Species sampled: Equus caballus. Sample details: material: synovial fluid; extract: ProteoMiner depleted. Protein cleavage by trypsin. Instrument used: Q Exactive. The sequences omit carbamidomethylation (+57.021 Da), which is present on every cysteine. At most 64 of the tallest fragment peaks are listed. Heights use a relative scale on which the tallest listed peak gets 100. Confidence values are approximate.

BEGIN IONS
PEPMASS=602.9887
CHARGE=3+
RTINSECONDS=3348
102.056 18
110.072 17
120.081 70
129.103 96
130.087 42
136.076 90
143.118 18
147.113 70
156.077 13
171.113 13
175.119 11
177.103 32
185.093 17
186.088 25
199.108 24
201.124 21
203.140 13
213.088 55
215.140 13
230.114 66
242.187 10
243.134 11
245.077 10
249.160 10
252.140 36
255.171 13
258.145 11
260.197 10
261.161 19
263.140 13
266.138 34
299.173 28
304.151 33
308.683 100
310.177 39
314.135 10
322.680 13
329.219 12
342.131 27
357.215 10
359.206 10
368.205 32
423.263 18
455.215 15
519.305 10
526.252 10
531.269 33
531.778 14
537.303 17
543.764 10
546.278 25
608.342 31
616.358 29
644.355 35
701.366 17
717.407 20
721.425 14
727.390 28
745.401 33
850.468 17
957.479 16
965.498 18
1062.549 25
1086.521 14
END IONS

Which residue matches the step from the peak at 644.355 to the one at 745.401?
The gap amounts to 101.046; the matching residue is threonine (T) at residue mass 101.048.

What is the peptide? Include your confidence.
- PNRYITPDELANLYK (0.99)

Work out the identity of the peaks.
129.103,y1-H2O
136.076,Imm-Y
147.113,y1
130.087,y1-NH3
310.177,y2
644.355,b5
266.138,b4++
531.269,b4
745.401,b6
368.205,b3
608.342,y5
616.358,a5
727.390,b6-H2O
299.173,int LAN
342.131,int PDE
1062.549,y9
717.407,a6
965.498,y8
102.056,Imm-E
423.263,y3
537.303,y4
850.468,y7
957.479,b8
455.215,int PDEL
531.778,y9++
721.425,y6
1086.521,b9
322.680,b5++
526.252,int PDELA
314.135,int TPD
543.764,b9++

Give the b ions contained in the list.
b3, b4, b5, b6, b8 and b9.

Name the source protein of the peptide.
phosphopyruvate hydratase (ENO1, A0A3Q2IEM4), residues 390 to 404; the same sequence is also encoded elsewhere (other genes: 1).